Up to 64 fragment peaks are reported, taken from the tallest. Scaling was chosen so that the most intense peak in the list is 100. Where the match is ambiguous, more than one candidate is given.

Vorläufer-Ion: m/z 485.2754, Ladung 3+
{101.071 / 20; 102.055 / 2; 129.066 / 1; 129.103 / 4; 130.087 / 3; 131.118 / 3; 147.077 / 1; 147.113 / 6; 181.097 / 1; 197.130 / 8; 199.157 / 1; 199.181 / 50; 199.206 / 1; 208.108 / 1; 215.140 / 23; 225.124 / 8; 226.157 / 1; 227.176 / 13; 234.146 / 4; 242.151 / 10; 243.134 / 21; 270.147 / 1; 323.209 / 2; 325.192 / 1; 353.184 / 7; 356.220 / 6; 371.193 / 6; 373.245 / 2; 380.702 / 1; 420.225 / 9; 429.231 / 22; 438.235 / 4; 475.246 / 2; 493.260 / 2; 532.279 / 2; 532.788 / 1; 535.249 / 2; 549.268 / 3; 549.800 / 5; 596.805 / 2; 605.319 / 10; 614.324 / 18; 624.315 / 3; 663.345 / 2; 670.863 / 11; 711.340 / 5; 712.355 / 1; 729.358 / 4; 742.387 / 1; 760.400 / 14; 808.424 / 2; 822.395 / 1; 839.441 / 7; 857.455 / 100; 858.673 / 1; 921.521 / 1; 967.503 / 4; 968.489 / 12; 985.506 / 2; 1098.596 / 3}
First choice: LLEIQPPKDWSK
Posterior probability: 0.99
Other candidates: none close
Modified residues: none
Matched intensity: 90%
Cleavages seen: 11 of 11
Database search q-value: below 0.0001
Protein: Methylene-tetrahydrofolate reductase C terminal (SAMN02745219_00965, A0A1M6DLW0)
Peak identities: Q immonium (101.071) | E immonium (102.055) | y1-H2O+ (129.103) | y1-NH3+ (130.087) | y1+ (147.113) | a2+ (199.181) | internal-LE-CO (215.140) | internal-LE-H2O (225.124) | internal-PK (226.157) | b2+ (227.176) | y2+ (234.146) | internal-IQ (242.151) | internal-LE (243.134) | internal-PPK (323.209) | internal-EIQ-H2O (353.184) | b3+ (356.220) | internal-EIQ (371.193) | y6++ (380.702) | y3+ (420.225) | y7++ (429.231) | internal-PPKD (438.235) | y8++ (493.260) | y4+ (535.249) | y9++ (549.800) | y10-H2O++ (605.319) | y10++ (614.324) | internal-PPKDW (624.315) | y5+ (663.345) | y11++ (670.863) | y6-H2O+ (742.387) | y6+ (760.400) | y7-H2O+ (839.441) | y7+ (857.455) | y8-H2O+ (967.503) | y8-NH3+ (968.489) | y8+ (985.506) | y9+ (1098.596)

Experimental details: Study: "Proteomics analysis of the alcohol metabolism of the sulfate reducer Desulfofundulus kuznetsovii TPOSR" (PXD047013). Organism(s): Desulfofundulus sp. TPOSR. The sample: strain: TPOSR (DSM 110707); genome: GCF_011393055.1; material: cells; treatment: lactate (20 mM) as electron donor; time: mid-exponential phase. Cleaved with trypsin. The instrument was Orbitrap Exploris 480, and the fragmentation method was HCD.